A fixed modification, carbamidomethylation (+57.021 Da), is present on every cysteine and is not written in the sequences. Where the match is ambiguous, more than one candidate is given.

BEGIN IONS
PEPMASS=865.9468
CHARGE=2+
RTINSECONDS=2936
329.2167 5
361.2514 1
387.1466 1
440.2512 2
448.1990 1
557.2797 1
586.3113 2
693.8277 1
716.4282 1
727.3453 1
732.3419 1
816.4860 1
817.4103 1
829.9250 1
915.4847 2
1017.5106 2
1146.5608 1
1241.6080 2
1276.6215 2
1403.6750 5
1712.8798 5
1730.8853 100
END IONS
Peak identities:
ion	m/z
p+	1730.89
b3+	329.22
b5+	586.31
b10+	1241.61
b4-NH3+	440.25
b8+	915.48
y3+	361.25
b12-H2O++	727.35
Match: SKIQEESLYYETLK - strong
Elemental formula: C78H123N17O27
Backbone bonds with an ion: 5 of 13
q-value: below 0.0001
Taxon: Flavobacterium johnsoniae
Observed mass: 1729.879 Da
Order not shown by the fragments: S1-I3, Q4-E5, E6-L8, T12-K14

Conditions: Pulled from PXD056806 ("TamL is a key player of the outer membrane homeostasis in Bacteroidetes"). Derived from Flavobacterium johnsoniae. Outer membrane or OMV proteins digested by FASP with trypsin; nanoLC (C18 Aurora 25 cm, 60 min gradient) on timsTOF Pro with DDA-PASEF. The proteins were cleaved with trypsin. MS/MS acquired on timsTOF Pro.